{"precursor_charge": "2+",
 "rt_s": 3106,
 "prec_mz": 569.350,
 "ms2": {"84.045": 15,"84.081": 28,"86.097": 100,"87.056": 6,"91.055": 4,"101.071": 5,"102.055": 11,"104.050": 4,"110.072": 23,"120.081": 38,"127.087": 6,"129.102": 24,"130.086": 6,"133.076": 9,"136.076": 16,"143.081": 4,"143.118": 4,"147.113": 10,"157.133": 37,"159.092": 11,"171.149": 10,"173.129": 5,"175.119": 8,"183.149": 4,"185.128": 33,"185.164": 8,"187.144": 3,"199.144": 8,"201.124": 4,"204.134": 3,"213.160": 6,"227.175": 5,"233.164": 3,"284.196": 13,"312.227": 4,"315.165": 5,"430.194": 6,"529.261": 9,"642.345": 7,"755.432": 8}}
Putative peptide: AIVVLLVN(-nh3)EGK, probability 75%
Neutral mass: 1136.685 Da
Assignments:
147.11 → y1
204.13 → y2
430.19 → y4
529.26 → y5
642.35 → y6
755.43 → y7
185.13 → b2
284.20 → b3
129.10 → y1-H2O
130.09 → y1-NH3
315.17 → y3-H2O
157.13 → a2
171.15 → int VV-CO
185.16 → int IV-CO
199.14 → int VV
213.16 → int IV
227.18 → int LL
312.23 → int IVV
84.05 → E-H2O immonium
84.08 → K-NH3 immonium
86.10 → L/I immonium
102.06 → E immonium

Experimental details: Protease used: trypsin. Ions fragmented via HCD.